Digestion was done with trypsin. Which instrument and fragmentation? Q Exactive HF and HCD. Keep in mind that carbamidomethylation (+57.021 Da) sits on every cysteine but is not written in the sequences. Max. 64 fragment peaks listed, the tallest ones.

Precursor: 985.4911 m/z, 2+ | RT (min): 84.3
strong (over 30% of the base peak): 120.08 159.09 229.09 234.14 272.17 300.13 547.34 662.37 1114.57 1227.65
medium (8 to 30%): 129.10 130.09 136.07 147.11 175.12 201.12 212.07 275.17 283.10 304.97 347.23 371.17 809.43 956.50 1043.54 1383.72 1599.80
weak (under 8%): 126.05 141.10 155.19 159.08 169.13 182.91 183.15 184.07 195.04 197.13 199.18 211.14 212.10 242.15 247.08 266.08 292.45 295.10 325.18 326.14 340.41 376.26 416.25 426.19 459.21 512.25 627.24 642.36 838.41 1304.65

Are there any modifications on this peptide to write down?
Yes - deamidation on N14.

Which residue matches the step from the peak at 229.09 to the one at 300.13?
The residue mass of alanine (A) is 71.04, which matches the gap of 71.04.

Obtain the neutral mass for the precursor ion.
From (m/z − 1.00728) × 2 we get 1968.968 Da.

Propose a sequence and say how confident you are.
* NNAASEGVLASFFN(deam)SLLSK | almost certain

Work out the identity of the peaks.
120.08  imm. F
129.10  y1-18
130.09  y1-17
147.11  y1
159.08  int. AS
201.12  int. SL
212.07  b2-17
229.09  b2
234.14  y2
283.10  b3-17
300.13  b3
347.23  y3
371.17  b4
547.34  y5
627.24  b7-17
662.37  y6
809.43  y7
956.50  y8
1043.54  y9
1114.57  y10
1227.65  y11